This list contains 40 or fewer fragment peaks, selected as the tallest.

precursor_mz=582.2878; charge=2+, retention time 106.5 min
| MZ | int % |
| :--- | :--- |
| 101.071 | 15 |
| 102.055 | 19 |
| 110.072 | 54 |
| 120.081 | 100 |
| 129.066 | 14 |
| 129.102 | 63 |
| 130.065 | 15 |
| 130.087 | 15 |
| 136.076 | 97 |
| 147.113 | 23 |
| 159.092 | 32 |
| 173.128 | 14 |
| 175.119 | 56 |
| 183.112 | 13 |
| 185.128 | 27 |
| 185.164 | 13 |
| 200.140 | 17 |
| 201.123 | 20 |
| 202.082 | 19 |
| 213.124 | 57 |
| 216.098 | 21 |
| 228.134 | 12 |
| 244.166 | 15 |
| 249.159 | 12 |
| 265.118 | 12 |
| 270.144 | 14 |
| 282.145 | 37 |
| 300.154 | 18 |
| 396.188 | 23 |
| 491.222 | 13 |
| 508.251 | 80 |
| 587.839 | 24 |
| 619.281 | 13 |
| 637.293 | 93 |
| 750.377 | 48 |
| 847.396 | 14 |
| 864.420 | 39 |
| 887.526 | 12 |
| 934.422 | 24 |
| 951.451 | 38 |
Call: [+27.9949]-ALSNIEGFER (very likely, 90%)
Mods: formylation on the N-terminus | Calculated monoisotopic mass: 1162.5619 Da | Error: -0.7 ppm | Intensity explained: 64% | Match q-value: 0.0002
Peak assignments: 102.055 Imm-E, 120.081 Imm-F, 173.128 internal-LS-CO, 175.119 y1, 183.112 internal-LS-H2O, 185.128 a2, 200.140 internal-NI-CO, 201.123 internal-LS, 202.082 internal-SN, 213.124 b2, 228.134 internal-NI, 282.145 b3-H2O, 300.154 b3, 396.188 b4-H2O, 491.222 y4-NH3, 508.251 y4, 619.281 y5-H2O, 637.293 y5, 750.377 y6, 847.396 y7-NH3, 864.420 y7, 934.422 y8-NH3, 951.451 y8

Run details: organism=Mus musculus. Digestion protease: trypsin.